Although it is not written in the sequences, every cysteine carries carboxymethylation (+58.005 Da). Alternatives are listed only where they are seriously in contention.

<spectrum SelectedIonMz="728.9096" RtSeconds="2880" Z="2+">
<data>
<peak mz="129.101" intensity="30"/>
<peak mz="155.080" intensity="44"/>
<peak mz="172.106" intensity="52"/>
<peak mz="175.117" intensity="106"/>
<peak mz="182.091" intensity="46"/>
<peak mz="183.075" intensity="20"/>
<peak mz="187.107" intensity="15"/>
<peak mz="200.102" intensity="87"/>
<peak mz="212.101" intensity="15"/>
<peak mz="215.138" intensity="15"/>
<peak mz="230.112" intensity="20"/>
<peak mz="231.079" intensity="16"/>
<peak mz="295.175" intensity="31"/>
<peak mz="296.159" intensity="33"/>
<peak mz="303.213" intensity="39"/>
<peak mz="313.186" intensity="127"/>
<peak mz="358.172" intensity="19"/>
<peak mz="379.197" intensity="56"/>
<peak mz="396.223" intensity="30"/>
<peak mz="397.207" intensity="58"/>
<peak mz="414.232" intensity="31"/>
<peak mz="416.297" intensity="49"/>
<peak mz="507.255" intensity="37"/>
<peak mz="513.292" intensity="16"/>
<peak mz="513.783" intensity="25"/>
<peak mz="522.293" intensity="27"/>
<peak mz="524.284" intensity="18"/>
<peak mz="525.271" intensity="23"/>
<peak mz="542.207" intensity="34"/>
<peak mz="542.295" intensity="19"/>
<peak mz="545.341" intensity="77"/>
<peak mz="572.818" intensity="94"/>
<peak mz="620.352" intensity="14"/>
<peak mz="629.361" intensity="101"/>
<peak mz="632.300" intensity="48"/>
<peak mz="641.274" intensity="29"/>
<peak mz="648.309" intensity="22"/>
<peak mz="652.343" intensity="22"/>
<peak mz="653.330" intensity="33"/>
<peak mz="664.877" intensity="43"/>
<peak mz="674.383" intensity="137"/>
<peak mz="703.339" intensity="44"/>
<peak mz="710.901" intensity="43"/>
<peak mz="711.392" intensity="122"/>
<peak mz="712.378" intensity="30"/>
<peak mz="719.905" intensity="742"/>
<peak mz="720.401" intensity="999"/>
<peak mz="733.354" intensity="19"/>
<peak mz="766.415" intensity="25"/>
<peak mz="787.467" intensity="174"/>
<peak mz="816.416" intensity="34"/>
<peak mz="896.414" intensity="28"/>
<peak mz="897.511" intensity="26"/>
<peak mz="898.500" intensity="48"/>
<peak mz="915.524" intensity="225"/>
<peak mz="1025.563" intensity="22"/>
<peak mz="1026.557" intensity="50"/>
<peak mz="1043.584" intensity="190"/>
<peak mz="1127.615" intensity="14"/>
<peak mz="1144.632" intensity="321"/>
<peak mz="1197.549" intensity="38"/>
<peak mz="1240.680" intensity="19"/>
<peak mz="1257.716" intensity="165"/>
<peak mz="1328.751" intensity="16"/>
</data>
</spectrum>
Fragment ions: 175.117 y1; 303.213 y2; 416.297 y3; 545.341 y4; 674.383 y5; 787.467 y6; 915.524 y7; 1043.584 y8; 522.293 y8 2+; 1144.632 y9; 572.818 y9 2+; 1257.716 y10; 629.361 y10 2+; 1328.751 y11; 664.877 y11 2+; 200.102 b2; 313.186 b3; 414.232 b4; 542.295 b5; 897.511 y7-H2O; 898.500 y7-NH3; 1025.563 y8-H2O; 1026.557 y8-NH3; 513.292 y8-H2O 2+; 513.783 y8-NH3 2+; 1127.615 y9-NH3; 1240.680 y10-NH3; 620.352 y10-H2O 2+; 182.091 b2-H2O; 183.075 b2-NH3; 295.175 b3-H2O; 296.159 b3-NH3; 396.223 b4-H2O; 397.207 b4-NH3; 524.284 b5-H2O; 525.271 b5-NH3; 652.343 b6-H2O; 653.330 b6-NH3; 766.415 b7-NH3; 172.106 a2; 719.905 prec-H2O 2+; 720.401 prec-NH3 2+; 212.101 internal TQ-H2O; 215.138 internal LT; 230.112 internal TQ; 358.172 internal TQQ
Possible sequences:
  QALTQQLEELKR	0.99
Mods: none; Calculated monoisotopic mass: 1455.8045 Da; Explained intensity: 87%; Bonds covered: 11 of 11; Order not shown by the fragments: none

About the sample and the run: The sample was obtained from Sus scrofa. The protease here was trypsin. Measurements were performed with Orbitrap Fusion as the instrument.